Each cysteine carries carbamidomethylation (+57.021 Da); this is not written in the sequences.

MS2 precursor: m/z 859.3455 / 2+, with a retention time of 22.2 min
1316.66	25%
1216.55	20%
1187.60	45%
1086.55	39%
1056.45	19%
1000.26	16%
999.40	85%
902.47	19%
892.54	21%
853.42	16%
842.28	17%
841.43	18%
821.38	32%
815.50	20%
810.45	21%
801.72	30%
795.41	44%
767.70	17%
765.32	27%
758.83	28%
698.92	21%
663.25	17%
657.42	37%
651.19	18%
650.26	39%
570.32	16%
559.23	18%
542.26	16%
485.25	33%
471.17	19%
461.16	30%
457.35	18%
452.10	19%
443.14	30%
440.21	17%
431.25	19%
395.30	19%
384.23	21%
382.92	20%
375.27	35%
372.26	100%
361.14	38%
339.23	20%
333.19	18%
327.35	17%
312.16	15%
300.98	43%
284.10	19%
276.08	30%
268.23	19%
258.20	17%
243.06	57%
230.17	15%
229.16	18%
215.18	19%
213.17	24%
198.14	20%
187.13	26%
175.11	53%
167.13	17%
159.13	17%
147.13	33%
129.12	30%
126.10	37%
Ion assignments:
y1 +R: 175.11
y2 +W: 361.14
y4 +CE: 650.26
y5 +D: 765.32
y6 +H: 902.47
y7 +P: 999.40
y8 +S: 1086.55
y9 +T: 1187.60
y10 +E: 1316.66
b2 +GE: 187.13
b3 +N: 300.98
b3-NH3: 284.10
b4-H2O: 384.23
y4 iso1: 651.19
y7 iso1: 1000.26
Call: GENTETSPHDCEWR
Confidence: near certain
Elemental formula: C69H100N22O28S
Calculated mass: 1716.6798 Da
Precursor error: -2.0 ppm
Cleavages seen: 11 of 13
Stretches of unproven order: G1-E2, C11-E12

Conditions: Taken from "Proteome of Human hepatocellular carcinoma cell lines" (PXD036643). Sampled organism(s): Homo sapiens. Conditions of this sample: run type: fraction series; strain: HCCLM3; material: cultured cells; health: hepatocellular carcinoma; medium: DMEM with 10% fetal bovine serum; extract: whole-cell lysate tryptic peptides, high-pH reversed-phase fractionated; fraction: 1. Proteolytic enzyme: trypsin. Run on Q Exactive HF, fragmented with HCD. Fragment tolerance: 0.5 m/z.